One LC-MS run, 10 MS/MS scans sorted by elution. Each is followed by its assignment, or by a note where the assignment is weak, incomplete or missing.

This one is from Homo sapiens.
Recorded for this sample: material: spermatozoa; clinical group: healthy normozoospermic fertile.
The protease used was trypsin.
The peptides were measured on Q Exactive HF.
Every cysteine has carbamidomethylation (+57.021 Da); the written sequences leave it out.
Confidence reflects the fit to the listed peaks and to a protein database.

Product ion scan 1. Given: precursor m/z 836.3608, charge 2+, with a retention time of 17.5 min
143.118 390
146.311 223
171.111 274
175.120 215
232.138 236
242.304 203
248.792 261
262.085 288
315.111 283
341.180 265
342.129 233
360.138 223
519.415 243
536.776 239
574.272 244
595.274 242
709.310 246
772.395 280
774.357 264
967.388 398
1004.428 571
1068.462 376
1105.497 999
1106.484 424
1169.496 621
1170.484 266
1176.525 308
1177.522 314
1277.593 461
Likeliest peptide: GICTATTEEACM(ox)VGR
ID confidence: 0.99
Next best: n/a
Peak annotations: {"a2": 143.118, "b2": 171.111, "y1": 175.120, "y2": 232.138, "internal TEE-H2O": 342.129, "internal TEE": 360.138, "y5-CH4SO": 574.272, "y6": 709.310, "y7-CH4SO": 774.357, "y8": 967.388, "y9": 1068.462, "y10-CH4SO": 1105.497, "y10": 1169.496, "y11-CH4SO": 1176.525, "y11-CH4SO isotope": 1177.522}

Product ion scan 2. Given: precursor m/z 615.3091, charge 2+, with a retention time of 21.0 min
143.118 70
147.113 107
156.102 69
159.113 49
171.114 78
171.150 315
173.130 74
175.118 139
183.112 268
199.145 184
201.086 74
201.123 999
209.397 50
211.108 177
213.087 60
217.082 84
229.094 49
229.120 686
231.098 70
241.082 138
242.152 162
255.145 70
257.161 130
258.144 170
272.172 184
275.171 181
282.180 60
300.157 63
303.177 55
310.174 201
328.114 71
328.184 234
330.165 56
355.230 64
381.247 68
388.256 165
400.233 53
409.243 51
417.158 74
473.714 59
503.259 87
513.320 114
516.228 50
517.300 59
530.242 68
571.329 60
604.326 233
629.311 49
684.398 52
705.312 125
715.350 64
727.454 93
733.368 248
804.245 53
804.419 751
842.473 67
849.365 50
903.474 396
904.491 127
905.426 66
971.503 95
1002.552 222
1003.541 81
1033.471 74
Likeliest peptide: EEEDLTLQPR
ID confidence: 0.90
Next best: n/a
Peak annotations: {"y1": 175.118, "a2": 231.098, "b2-H2O": 241.082, "y2-NH3": 255.145, "y2": 272.172, "y3": 400.233, "y4": 513.320, "y6": 727.454, "y7": 842.473, "y8": 971.503}
Likely interfering peptide: EVVVAESELQK/2 at m/z 615.83, with y1 147.113, b2 229.120, y2 275.171, b3 328.184, y3 388.256, y4 517.300, y5 604.326, y6 733.368, y8 903.474, y9 1002.552

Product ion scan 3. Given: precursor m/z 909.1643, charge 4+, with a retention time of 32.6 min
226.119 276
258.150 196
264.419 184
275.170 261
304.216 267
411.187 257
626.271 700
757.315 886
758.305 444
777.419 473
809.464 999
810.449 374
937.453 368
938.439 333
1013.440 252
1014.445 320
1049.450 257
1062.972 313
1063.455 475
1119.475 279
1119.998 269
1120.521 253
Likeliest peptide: unidentified

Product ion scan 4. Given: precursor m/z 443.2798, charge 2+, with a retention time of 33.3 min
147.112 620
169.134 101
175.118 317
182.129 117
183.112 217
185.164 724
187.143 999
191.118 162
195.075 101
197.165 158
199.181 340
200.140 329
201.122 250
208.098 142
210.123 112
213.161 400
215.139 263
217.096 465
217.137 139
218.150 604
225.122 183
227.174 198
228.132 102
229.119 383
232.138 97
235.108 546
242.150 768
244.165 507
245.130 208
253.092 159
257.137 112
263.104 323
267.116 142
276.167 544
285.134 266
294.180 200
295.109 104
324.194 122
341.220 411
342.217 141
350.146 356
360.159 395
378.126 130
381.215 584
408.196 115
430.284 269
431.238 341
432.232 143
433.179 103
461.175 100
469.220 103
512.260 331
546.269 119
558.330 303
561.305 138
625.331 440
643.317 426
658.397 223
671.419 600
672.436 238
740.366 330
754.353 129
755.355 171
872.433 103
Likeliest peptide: TLLQAALR
ID confidence: 0.60
Next best: none of these, probability 0.40
Peak annotations: {"y1": 175.118, "a2": 187.143, "b2": 215.139, "y3-NH3": 342.217, "y4": 430.284, "y5": 558.330, "y6": 671.419}
Likely interfering peptide: IQVLVEPDHFK/3 at m/z 442.25, with y1 147.112, b2 242.150, y2 294.180, b3 341.220, y3 431.238, y4 546.269, y5 643.317

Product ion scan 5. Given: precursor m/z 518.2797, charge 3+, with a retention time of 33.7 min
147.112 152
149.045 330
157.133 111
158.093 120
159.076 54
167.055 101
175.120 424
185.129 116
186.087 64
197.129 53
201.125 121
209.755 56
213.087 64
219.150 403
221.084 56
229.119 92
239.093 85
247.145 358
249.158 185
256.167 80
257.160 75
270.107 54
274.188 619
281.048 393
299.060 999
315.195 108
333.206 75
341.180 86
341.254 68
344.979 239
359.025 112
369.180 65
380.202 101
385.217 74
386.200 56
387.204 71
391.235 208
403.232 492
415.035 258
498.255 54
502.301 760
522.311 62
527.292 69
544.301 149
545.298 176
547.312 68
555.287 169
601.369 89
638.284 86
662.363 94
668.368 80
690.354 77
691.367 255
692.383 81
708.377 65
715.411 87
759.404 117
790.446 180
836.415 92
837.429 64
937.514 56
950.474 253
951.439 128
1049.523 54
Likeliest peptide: no peptide assigned

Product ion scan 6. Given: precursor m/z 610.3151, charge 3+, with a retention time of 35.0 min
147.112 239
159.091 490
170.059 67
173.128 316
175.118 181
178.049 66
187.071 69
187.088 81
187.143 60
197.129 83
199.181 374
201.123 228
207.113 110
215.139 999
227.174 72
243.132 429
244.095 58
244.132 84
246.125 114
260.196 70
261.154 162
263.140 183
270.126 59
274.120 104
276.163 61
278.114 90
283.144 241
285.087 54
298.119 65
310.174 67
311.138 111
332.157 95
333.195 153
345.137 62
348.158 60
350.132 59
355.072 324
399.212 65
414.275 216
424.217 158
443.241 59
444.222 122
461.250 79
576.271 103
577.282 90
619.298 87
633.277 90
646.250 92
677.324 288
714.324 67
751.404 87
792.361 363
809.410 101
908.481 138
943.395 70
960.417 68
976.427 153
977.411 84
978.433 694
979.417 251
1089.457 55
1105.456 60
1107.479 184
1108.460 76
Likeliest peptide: none found

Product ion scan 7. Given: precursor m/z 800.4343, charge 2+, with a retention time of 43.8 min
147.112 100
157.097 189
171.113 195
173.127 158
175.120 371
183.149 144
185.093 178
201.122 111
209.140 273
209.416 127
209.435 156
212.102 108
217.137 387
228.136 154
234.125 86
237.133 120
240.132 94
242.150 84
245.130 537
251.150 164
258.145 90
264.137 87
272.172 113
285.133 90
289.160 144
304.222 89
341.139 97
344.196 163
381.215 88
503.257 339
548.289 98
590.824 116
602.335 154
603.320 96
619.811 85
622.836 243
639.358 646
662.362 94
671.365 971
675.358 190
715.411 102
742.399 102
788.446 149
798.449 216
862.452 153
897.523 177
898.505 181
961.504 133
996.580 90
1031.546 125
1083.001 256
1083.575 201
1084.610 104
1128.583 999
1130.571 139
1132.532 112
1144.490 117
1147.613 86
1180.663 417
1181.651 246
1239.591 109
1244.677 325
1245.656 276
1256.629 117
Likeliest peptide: unassigned

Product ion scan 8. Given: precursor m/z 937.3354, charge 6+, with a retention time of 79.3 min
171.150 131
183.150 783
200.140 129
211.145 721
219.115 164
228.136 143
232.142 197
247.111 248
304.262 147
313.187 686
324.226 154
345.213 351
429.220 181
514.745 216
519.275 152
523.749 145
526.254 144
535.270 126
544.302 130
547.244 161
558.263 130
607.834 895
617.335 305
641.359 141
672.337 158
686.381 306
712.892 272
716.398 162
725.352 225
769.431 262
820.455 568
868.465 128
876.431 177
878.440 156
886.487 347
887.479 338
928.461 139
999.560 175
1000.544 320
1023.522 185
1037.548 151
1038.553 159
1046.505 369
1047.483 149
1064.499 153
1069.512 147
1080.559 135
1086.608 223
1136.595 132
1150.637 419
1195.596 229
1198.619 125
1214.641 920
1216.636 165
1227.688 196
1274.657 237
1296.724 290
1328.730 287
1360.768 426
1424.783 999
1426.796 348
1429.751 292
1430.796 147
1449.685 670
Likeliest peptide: none found
Some peaks fit a peptide that may have been co-isolated: M(ox)VTVGIVCTSPILPLPDVM(ox)VLAQPTK/3 at m/z 937.85, with b2 247.111, y3 345.213, b6 617.335, b7 716.398, b8 876.431, y11 1214.641, b12 1274.657, y13 1424.783

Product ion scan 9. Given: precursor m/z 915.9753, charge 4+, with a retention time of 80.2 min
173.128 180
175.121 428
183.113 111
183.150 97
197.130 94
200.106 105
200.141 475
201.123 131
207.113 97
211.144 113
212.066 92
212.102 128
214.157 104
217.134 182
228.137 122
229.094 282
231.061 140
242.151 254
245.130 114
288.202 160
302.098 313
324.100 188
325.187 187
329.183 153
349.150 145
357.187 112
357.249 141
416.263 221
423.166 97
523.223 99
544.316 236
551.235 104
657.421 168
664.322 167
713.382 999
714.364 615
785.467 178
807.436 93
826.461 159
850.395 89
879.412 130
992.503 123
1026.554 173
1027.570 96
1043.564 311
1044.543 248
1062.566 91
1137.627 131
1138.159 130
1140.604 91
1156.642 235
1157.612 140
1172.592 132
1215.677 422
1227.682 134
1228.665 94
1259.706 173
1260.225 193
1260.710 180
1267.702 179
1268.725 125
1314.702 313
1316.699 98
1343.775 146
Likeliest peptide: SFNYPLLSSPGDQFEIQLTQQLQSLIPNNNVR
ID confidence: 0.60
Next best: none of these, probability 0.40
Peak annotations: {"y1": 175.121, "a2": 207.113, "b3": 349.150, "y6^2+": 357.187, "y6": 713.382, "y7": 826.461, "y9": 1026.554, "y11": 1267.702}
Likely interfering peptide: YCVQLSQIQAQISALEEQLQQIR/3 at m/z 916.15, with y2 288.202, b2 324.100, y3 416.263, b3 423.166, y4 544.316, y11 1314.702

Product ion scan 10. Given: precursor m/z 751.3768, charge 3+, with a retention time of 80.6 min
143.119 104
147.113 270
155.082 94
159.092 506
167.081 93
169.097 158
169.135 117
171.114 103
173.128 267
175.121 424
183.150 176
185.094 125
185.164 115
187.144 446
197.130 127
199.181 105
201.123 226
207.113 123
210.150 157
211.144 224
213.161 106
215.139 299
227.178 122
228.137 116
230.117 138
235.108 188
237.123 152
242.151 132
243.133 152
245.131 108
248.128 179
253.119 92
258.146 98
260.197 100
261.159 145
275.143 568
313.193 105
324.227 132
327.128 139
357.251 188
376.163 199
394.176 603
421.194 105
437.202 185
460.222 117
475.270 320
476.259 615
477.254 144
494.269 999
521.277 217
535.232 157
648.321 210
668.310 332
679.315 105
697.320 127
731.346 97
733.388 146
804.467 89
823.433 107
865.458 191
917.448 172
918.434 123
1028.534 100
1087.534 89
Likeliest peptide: TIIEAPSFLEGLWM(ox)IMNDR
ID confidence: 0.90
Next best: n/a
Peak annotations: {"immonium W": 159.092, "y1": 175.121, "a2": 187.144, "b2-H2O": 197.130, "b2": 215.139, "y4": 535.232, "y5": 648.321, "y11^2+": 697.320, "y9-CH4SO": 1087.534}